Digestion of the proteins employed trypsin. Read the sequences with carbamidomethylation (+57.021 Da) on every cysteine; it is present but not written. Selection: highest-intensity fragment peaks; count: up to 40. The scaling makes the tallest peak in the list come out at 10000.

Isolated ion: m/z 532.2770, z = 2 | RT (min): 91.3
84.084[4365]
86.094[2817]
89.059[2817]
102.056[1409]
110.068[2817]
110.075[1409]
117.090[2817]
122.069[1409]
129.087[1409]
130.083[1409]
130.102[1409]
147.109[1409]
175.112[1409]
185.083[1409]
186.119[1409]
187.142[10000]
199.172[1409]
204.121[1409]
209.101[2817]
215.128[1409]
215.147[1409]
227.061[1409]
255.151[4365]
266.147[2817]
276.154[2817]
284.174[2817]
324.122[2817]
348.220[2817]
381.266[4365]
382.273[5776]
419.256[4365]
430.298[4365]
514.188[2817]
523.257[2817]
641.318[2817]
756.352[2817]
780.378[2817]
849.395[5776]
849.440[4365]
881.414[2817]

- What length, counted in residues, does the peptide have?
  9 residues.

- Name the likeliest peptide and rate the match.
  1. TIAHDIEHK, probability 0.99

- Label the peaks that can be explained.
  187.142	a2
849.440	y7
86.094	imm L/I
284.174	y2
523.257	precursor-H2O++
641.318	y5
780.378	b7
102.056	imm E
130.083	y1-NH3
147.109	y1
215.147	b2

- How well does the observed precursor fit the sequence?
  The deviation from the calculated m/z of 532.2802 is -6.0 ppm.

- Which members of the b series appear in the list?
  b2 and b7.

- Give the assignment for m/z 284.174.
  m/z: 284.174 | Ion: y2 | Description: the last 2 residues (HK), charge 1+